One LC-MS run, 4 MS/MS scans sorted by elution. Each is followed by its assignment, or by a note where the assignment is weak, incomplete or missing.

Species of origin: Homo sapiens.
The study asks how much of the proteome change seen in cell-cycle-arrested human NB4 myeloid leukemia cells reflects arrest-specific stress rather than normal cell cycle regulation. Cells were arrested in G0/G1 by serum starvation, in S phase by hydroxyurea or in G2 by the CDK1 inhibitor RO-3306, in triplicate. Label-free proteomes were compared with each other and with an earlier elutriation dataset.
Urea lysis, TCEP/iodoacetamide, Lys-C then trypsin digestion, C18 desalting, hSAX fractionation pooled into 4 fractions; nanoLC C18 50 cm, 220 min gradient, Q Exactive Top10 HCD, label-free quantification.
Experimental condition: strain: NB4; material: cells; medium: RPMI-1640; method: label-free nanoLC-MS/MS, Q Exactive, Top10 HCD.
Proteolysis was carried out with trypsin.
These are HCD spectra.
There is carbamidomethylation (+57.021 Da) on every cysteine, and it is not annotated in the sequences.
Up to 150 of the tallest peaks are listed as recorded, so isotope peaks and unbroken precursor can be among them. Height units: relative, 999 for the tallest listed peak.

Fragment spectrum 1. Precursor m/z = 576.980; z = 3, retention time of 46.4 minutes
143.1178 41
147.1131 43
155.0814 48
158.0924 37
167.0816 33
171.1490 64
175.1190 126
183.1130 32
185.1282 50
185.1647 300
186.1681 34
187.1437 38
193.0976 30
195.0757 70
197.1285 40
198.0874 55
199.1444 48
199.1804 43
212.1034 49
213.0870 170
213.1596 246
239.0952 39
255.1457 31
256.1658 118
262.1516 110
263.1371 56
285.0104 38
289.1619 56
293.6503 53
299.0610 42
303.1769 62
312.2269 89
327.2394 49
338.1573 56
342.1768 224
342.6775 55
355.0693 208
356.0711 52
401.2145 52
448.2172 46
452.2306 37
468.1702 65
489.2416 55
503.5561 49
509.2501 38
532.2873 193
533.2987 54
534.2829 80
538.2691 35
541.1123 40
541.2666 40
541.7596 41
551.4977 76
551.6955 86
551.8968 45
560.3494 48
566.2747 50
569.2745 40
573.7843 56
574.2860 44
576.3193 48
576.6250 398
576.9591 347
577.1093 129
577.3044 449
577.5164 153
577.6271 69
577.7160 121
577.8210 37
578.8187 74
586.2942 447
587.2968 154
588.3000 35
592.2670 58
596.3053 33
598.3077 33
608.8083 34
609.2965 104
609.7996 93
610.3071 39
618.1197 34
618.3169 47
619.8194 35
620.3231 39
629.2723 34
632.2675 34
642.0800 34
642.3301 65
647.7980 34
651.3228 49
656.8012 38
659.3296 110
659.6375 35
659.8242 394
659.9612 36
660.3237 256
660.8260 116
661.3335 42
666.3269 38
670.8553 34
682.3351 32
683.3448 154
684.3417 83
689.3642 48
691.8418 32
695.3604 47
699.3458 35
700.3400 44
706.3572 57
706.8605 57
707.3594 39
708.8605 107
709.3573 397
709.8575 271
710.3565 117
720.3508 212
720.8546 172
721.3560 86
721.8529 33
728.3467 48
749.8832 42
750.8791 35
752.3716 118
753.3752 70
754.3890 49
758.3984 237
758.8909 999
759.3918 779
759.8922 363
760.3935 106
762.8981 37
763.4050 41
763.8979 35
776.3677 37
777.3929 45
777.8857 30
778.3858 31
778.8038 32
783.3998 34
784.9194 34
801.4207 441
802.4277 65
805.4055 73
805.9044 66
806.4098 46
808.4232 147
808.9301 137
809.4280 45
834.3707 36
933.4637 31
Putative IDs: {"IVVVTAGVRQ[Deamidated]QEGESR": "55%", "IVVVTAGVRQQ[Deamidated]EGESR": "45%"}
Positional isomers that this scan does not fully resolve.
Fragment matches under the best match:
| m/z | ion |
|---|---|
| 758.89 | y14²⁺ |
| 759.39 | y14²⁺ 13C |
| 709.36 | y13²⁺ |
| 659.82 | y12²⁺ |
| 759.89 | y14²⁺ 13C2 |
| 185.16 | a2 |
| 709.86 | y13²⁺ 13C |
| 660.32 | y12²⁺ 13C |
| 213.16 | b2 |
| 808.42 | y15²⁺ |
| 808.93 | y15²⁺ 13C |
| 175.12 | y1 |
| 710.36 | y13²⁺ 13C2 |
| 660.83 | y12²⁺ 13C2 |
| 262.15 | y2 |
| 760.39 | y14²⁺ 13C3 |
| 609.30 | y11²⁺ |
| 609.80 | y11²⁺ 13C |
| 312.23 | b3 |
| 573.78 | y10²⁺ |
| 448.22 | y4 |
| 809.43 | y15²⁺ 13C2 |
| 700.34 | y13-H2O²⁺ |
| 574.29 | y10²⁺ 13C |
| 661.33 | y12²⁺ 13C3 |
| 749.88 | y14-H2O²⁺ |
| 610.31 | y11²⁺ 13C2 |
| 158.09 | y1-NH3 |
| 834.37 | y7 |
| 186.17 | a2 13C |

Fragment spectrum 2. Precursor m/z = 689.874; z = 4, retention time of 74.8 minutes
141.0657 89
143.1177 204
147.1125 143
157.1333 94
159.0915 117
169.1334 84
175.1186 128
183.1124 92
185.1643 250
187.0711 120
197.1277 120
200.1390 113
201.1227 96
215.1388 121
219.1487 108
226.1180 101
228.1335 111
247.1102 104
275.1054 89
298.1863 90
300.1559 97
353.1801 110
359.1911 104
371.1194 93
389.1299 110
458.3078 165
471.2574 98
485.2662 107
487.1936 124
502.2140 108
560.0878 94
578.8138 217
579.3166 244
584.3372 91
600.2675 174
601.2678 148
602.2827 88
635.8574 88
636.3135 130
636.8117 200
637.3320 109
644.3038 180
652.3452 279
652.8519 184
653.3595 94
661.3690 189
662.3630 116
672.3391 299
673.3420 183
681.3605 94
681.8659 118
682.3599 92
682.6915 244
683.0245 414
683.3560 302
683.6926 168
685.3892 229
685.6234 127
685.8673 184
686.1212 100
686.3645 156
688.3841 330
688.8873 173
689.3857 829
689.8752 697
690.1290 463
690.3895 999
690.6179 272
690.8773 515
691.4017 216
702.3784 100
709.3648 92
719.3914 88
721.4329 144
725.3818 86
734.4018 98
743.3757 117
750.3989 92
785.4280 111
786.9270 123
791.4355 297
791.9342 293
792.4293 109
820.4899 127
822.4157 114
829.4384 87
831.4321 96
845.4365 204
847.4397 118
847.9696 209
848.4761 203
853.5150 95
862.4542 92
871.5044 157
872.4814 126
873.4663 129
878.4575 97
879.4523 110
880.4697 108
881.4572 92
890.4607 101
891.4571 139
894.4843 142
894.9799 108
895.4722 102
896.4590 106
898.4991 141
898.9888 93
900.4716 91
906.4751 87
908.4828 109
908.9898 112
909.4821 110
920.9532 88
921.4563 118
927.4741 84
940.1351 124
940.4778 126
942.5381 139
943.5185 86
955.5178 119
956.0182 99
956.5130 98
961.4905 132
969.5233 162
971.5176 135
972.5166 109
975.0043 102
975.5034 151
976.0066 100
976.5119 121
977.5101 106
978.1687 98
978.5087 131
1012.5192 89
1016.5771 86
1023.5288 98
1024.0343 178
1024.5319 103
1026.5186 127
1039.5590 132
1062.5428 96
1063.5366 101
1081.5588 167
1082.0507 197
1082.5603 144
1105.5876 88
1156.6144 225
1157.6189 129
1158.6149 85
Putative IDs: {"LRDYIWNTLNSGRVVPGYGHAVLR": "99%"}
Fragment matches:
| m/z | ion |
|---|---|
| 689.88 | precursor⁴⁺ |
| 690.13 | precursor⁴⁺ 13C |
| 791.44 | y15²⁺ |
| 791.93 | y15²⁺ 13C |
| 579.32 | b9-H2O²⁺ |
| 847.97 | y16²⁺ |
| 848.48 | y16²⁺ 13C |
| 636.81 | b10-NH3²⁺ |
| 661.37 | b5 |
| 1081.56 | b19²⁺ |
| 458.31 | y4 |
| 969.52 | y9 |
| 894.48 | b15²⁺ |
| 898.50 | y17²⁺ |
| 971.52 | b17²⁺ |
| 961.49 | b7 |
| 1039.56 | y19-H2O²⁺ |
| 175.12 | y1 |
| 685.62 | precursor-NH3⁴⁺ |
| 872.48 | y8 |
| 955.52 | y18²⁺ |
| 847.44 | b6 |
| 159.09 | imm W |
| 792.43 | y15²⁺ 13C2 |
| 894.98 | b15²⁺ 13C |
| 485.27 | y9²⁺ |
| 702.38 | b18³⁺ |
| 956.02 | y18²⁺ 13C |
| 956.51 | y18²⁺ 13C2 |
| 734.40 | y14²⁺ |
| 1062.54 | b8 |
| 584.34 | y11²⁺ |
| 298.19 | y5²⁺ |
| 829.44 | b6-H2O |

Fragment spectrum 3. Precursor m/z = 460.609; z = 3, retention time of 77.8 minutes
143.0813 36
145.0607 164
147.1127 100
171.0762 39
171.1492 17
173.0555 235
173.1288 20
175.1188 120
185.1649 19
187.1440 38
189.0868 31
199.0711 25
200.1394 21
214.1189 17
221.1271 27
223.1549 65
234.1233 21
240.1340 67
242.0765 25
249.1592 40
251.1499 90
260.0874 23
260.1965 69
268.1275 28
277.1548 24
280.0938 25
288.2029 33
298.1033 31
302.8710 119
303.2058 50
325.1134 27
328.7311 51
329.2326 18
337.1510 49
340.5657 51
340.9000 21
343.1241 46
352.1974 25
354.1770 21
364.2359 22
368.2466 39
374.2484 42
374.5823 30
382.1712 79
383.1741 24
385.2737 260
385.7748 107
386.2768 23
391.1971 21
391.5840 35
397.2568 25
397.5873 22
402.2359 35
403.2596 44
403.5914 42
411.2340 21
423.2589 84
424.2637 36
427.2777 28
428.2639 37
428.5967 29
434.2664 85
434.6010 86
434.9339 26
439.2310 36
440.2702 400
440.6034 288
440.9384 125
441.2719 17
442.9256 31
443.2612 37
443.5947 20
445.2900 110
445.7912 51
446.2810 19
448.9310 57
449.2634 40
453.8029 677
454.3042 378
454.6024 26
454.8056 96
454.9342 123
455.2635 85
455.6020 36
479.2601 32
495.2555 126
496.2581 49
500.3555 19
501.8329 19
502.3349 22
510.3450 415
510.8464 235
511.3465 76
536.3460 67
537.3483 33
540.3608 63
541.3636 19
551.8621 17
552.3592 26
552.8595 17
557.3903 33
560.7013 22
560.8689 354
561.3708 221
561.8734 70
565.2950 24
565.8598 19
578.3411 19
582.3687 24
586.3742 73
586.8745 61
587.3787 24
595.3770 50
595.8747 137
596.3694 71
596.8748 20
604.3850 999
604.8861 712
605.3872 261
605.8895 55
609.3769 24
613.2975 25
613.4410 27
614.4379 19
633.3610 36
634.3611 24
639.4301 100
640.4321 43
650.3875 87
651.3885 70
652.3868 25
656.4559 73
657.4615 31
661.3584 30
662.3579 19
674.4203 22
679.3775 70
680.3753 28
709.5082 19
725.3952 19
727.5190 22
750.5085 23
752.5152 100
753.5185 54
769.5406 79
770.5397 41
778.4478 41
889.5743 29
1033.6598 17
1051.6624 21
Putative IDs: {"[Carbamyl]-ESTLHLVLRLR": "99%"}
Fragment matches:
| m/z | ion |
|---|---|
| 604.39 | y10²⁺ |
| 604.89 | y10²⁺ 13C |
| 453.80 | y7²⁺ |
| 510.35 | y8²⁺ |
| 454.30 | y7²⁺ 13C |
| 560.87 | y9²⁺ |
| 605.39 | y10²⁺ 13C2 |
| 385.27 | y6²⁺ |
| 173.06 | b1 |
| 510.85 | y8²⁺ 13C |
| 561.37 | y9²⁺ 13C |
| 145.06 | a1 |
| 595.87 | y10-NH3²⁺ |
| 454.93 | precursor-NH3³⁺ |
| 175.12 | y1 |
| 445.29 | y7-NH3²⁺ |
| 385.77 | y6²⁺ 13C |
| 639.43 | y5-NH3 |
| 752.52 | y6-NH3 |
| 454.81 | y7²⁺ 13C2 |
| 251.15 | int LH |
| 769.54 | y6 |
| 511.35 | y8²⁺ 13C2 |
| 656.46 | y5 |
| 561.87 | y9²⁺ 13C2 |
| 223.15 | int LH-CO |
| 540.36 | y4-NH3 |
| 605.89 | y10²⁺ 13C3 |
| 753.52 | y6-NH3 13C |
| 445.79 | y7-NH3²⁺ 13C |
| 328.73 | y5²⁺ |
| 340.57 | y8³⁺ |
| 595.38 | y10-H2O²⁺ |
| 343.12 | b3-H2O |
| 403.26 | y10³⁺ |
| 640.43 | y5-NH3 13C |
| 403.59 | y10³⁺ 13C |
| 374.25 | y9³⁺ |
| 770.54 | y6 13C |
| 171.08 | int ST-H2O |
| 439.23 | int STLH |
| 557.39 | y4 |
| 288.20 | y2 |
| 189.09 | int ST |
| 657.46 | y5 13C |
| 374.58 | y9³⁺ 13C |
| 889.57 | y7-NH3 |
| 427.28 | y3-NH3 |
| 454.60 | precursor-H2O³⁺ |
| 552.36 | y9-NH3²⁺ |
| 352.20 | int TLH |
| 242.08 | b2-H2O |
| 260.09 | b2 |
| 386.28 | y6²⁺ 13C2 |
| 364.24 | int LHL |
| 502.33 | y8-NH3²⁺ 13C |
| 340.90 | y8³⁺ 13C |
| 541.36 | y4-NH3 13C |
| 501.83 | y8-NH3²⁺ |
| 329.23 | y5²⁺ 13C |
| 551.86 | y9-H2O²⁺ |
| 552.86 | y9-NH3²⁺ 13C |

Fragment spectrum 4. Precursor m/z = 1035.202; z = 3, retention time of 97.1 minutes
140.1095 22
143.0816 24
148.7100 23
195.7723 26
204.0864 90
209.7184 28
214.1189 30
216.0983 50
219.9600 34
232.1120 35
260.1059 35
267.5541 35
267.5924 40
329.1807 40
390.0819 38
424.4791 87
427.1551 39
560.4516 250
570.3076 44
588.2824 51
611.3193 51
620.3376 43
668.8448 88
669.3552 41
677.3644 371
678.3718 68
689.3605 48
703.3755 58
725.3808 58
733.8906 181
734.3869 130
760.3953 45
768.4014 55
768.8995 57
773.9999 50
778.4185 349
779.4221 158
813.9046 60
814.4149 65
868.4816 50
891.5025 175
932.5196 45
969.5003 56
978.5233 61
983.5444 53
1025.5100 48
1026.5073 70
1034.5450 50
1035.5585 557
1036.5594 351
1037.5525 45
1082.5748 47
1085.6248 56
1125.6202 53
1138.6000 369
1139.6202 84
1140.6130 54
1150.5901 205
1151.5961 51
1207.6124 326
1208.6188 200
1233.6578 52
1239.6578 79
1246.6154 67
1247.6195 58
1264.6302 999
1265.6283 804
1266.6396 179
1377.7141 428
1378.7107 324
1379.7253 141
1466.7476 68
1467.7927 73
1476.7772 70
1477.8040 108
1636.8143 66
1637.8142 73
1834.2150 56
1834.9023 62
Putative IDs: {"AAAYNLVQHGITNLCVIGGDGSLTGANIFR isolated at M+1": "90%"}
Fragment matches:
| m/z | ion |
|---|---|
| 1264.63 | y13 |
| 1265.63 | y13 13C |
| 1377.71 | y14 |
| 677.36 | y6 |
| 1138.60 | b11 |
| 778.42 | y7 |
| 1207.61 | y12 |
| 1378.71 | y14 13C |
| 1150.59 | y11 |
| 1208.62 | y12 13C |
| 733.89 | b14²⁺ |
| 1266.64 | y13 13C2 |
| 891.50 | y8 |
| 779.42 | y7 13C |
| 1379.73 | y14 13C2 |
| 734.39 | b14²⁺ 13C |
| 668.84 | b13-NH3²⁺ |
| 1239.66 | b12 |
| 1637.81 | y16 13C |
| 1026.51 | b10 13C |
| 1476.78 | y15 |
| 678.37 | y6 13C |
| 1246.62 | y13-H2O |
| 1636.81 | y16 |
| 814.41 | b8-NH3 |
| 978.52 | y9 |
| 813.90 | b15²⁺ |
| 703.38 | b7 |
| 1247.62 | y13-H2O 13C |
| 725.38 | b14-NH3²⁺ |
| 1151.60 | y11 13C |
| 611.32 | b12-H2O²⁺ |
| 216.10 | int TN |
| 1025.51 | b10 |
| 689.36 | y14²⁺ |
| 329.18 | int ITN |
| 260.11 | int CV |
| 232.11 | int CV-CO |
| 214.12 | b3 |
| 143.08 | b2 |